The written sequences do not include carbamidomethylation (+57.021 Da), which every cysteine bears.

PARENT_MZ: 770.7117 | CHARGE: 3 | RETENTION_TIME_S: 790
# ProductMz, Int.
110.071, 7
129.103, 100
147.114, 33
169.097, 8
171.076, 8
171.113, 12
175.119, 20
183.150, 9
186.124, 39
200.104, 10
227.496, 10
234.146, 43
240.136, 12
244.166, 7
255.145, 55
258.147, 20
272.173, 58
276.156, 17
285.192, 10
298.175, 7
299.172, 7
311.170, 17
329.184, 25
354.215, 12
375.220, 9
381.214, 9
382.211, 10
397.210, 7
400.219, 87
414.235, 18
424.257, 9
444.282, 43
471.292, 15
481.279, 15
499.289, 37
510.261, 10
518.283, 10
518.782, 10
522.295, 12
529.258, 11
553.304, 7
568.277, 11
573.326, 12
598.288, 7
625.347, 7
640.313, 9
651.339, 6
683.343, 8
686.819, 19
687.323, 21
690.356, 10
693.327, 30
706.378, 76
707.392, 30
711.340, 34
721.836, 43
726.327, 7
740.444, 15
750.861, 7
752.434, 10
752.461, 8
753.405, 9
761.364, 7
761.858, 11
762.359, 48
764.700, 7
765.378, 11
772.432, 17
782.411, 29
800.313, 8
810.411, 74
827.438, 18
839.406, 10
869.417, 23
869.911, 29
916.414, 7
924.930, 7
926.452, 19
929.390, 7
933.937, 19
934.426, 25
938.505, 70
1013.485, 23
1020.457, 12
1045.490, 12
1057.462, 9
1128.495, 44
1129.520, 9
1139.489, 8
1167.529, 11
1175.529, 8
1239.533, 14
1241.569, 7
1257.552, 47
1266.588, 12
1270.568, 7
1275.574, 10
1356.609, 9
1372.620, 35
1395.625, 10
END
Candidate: ADREPAAVKPTENNEDEPISK (confidence 99%)
Modified residues: none
Formula: C96H156N28O38
Precursor error: -0.1 ppm
Bonds covered: 11 of 20
Protein match: Eukaryotic translation initiation factor 5B (EIF5B, F1N6Y7)
Position in protein: 74-94
Neutral mass: 2309.113 Da
Order not shown by the fragments: A1-A6, T11-E12, N14-D16, P18-I19
Annotation:
129.103: y1-H2O+
147.114: y1+
234.146: y2+
240.136: internal PAA
298.175: internal PIS
444.282: y4+
518.283: b10++
518.782: b10++ isotope
573.326: y5+
640.313: b6+
686.819: y12++
687.323: y12++ isotope
690.356: b13++
693.327: b7-H2O+
711.340: b7+
750.861: y13++
764.700: parent-H2O+++
810.411: b8+
869.417: b16++
869.911: b16++ isotope
924.930: b17-H2O++
933.937: b17++
938.505: b9+
1045.490: y9+
1257.552: y11-H2O+
1275.574: y11+
1372.620: y12+
Looks chimeric with: VGKEDSSSTEFVEK, charge 2, m/z 771.38; its peaks: y2+ 276.156, b3+ 285.192, b4+ 414.235, y4+ 522.295, y5+ 651.339, y8+ 926.452, y9+ 1013.485, b10+ 1020.457, b12+ 1266.588, b13+ 1395.625

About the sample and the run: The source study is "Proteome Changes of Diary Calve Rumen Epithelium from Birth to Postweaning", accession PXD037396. Species of origin: Bos taurus. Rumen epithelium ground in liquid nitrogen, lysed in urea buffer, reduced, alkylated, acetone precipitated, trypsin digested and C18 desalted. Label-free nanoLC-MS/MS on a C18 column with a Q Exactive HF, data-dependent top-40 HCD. Enzyme: trypsin. Instrument: Q Exactive HF; fragmentation: HCD.